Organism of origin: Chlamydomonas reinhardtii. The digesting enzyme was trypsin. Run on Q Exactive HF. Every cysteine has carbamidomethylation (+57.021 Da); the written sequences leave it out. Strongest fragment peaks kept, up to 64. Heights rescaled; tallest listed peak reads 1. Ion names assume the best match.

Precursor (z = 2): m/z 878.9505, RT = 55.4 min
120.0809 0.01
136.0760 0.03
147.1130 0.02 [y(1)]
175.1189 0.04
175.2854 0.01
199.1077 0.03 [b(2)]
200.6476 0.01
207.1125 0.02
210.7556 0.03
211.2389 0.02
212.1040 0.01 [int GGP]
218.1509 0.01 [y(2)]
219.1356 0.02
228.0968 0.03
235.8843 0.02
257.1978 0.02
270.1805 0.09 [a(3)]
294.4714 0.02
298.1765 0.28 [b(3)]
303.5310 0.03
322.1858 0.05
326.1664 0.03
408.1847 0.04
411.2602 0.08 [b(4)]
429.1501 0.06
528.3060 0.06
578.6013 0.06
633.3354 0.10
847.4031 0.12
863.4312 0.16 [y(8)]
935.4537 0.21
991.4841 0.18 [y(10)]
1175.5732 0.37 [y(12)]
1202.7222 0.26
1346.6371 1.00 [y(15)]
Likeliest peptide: (+27.99)-VAVIGGGPSGACAAETLAK [35%]